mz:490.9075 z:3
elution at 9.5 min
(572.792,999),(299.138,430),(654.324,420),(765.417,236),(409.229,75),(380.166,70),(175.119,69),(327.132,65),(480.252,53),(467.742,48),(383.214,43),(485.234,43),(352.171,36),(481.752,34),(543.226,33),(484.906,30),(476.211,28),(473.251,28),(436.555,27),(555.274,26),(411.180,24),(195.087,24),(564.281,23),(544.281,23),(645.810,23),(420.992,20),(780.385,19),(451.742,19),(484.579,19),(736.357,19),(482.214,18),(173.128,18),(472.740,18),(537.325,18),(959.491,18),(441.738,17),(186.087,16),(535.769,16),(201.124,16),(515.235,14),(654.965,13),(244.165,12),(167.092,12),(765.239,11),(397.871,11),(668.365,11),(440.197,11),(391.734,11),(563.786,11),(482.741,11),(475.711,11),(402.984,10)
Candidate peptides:
1) YYGQGHPMKPHR (confident, 99%)
Elemental formula: C66H95N21O16S | Calculated mass: 1469.6986 Da | Precursor mass error: +1.4 ppm | Neutral mass: 1469.701 Da
Annotated peaks:
167.092,int(GH-CO)
175.119,y1
186.087,int(GQ)
195.087,int(GH)
299.138,a2
327.132,b2
380.166,int(GQGH)
383.214,y6++
409.229,y3
451.742,y7++
480.252,y8++
484.906,precursor-H2O+++
485.234,precursor-NH3+++
535.769,y9-NH3++
537.325,y4
544.281,y9++
564.281,y10-NH3++
572.792,y10++
645.810,y11-NH3++
654.324,y11++
668.365,y5
765.417,y6
959.491,y8

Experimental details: This one is from Mus musculus. Sample conditions: strain: C57BL/6N; extract: nuclear lysate immunoprecipitation. Proteolysis was carried out with trypsin. Setup: Orbitrap Exploris 480, HCD.